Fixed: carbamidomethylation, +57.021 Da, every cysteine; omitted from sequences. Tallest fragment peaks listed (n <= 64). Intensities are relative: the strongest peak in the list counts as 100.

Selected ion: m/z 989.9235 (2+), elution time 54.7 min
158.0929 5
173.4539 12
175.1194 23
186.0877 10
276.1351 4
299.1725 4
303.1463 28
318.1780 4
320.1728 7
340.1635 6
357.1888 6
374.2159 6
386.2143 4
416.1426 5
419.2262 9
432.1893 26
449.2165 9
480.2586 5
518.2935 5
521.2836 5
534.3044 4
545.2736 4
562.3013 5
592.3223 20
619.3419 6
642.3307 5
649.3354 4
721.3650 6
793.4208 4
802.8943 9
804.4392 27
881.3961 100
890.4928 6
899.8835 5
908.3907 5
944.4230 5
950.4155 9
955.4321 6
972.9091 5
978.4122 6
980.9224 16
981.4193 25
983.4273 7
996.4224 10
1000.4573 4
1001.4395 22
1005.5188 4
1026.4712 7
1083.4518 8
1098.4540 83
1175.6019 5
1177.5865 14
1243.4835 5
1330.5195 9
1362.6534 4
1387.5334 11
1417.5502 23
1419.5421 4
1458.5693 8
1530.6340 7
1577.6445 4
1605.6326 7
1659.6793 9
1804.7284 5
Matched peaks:
| m/z | ion |
|---|---|
| 175.1194 | y1 |
| 374.2159 | y3 |
| 521.2836 | y4 |
| 592.3223 | y5 |
| 721.3650 | y6 |
| 881.3961 | y7 |
| 996.4224 | y8 |
| 1083.4518 | y9 |
| 1243.4835 | y10 |
| 1330.5195 | y11 |
| 1417.5502 | y12 |
| 1530.6340 | y13 |
| 1659.6793 | y14 |
| 908.3907 | y15(2+) |
| 320.1728 | b2 |
| 449.2165 | b3 |
| 562.3013 | b4 |
| 649.3354 | b5 |
| 983.4273 | b8 |
| 1098.4540 | b9 |
| 1387.5334 | b11 |
| 1458.5693 | b12 |
| 1605.6326 | b13 |
| 1804.7284 | b15 |
| 158.0929 | y1-NH3 |
| 357.1888 | y3-NH3 |
| 978.4122 | y8-H2O |
| 899.8835 | y15-NH3(2+) |
| 303.1463 | b2-NH3 |
| 432.1893 | b3-NH3 |
| 545.2736 | b4-NH3 |
| 534.3044 | a4 |
| 955.4321 | a8 |
| 1577.6445 | a13 |
| 980.9224 | precursor-H2O(2+) |
| 981.4193 | precursor-NH3(2+) |
| 276.1351 | int FQ |
Shortlist:
  YREISSCSN[+0.9840]CEAFQAR	0.99
PTMs: deamidation on N9; Precursor error: +0.8 ppm; Share of listed intensity explained: 72%; Bonds covered: 14 of 15; Taxon: Fusobacterium nucleatum; Precursor neutral mass: 1977.832 Da

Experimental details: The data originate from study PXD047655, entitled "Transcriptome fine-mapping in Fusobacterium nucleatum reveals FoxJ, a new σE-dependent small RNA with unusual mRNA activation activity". The specimen is from Fusobacterium nucleatum subsp. nucleatum ATCC 23726. The study maps transcript 5' and 3' ends in Fusobacterium nucleatum and characterises FoxJ, a sigma E-dependent small RNA. Proteomics compared cells overexpressing FoxJ from a plasmid with empty-plasmid controls, by analysis of an excised SDS gel band and by label-free total proteome analysis. The sample: strain: ATCC 23726; material: cells; genome: NZ_CP028109.1. The enzyme used for digestion was trypsin. These are HCD spectra acquired on Orbitrap Fusion.